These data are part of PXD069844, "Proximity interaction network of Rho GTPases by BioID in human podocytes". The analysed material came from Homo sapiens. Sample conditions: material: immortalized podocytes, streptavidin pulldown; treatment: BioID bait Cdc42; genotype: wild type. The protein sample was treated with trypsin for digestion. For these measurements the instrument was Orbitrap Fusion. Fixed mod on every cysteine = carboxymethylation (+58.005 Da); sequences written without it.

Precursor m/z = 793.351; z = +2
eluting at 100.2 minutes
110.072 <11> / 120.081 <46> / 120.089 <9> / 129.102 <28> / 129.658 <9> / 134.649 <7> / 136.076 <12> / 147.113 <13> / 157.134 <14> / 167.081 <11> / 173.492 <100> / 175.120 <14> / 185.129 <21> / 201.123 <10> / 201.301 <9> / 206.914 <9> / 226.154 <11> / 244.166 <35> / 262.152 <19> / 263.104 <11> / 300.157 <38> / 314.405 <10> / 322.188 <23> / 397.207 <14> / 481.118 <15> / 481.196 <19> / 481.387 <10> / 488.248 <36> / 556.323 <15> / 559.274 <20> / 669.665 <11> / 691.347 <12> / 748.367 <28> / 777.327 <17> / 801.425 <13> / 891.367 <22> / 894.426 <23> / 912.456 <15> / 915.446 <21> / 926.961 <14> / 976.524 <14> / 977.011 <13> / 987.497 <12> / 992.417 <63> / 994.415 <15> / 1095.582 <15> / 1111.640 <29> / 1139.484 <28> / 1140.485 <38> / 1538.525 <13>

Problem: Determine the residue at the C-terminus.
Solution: Arginine [R].

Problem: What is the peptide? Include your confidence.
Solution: LADFFTNCQPESR
Probability: 99%

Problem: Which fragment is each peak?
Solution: 120.08 = F immonium, 157.13 = a2, 175.12 = y1, 185.13 = b2, 262.15 = y2, 300.16 = b3, 488.25 = y4, 777.33 = y6, 891.37 = y7, 992.42 = y8, 1139.48 = y9, 1140.49 = y9 isotope

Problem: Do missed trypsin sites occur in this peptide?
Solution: No missed cleavages.

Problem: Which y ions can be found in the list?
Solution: y1, y2, y4, y6, y7, y8 and y9.

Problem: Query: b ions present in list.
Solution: b2 and b3.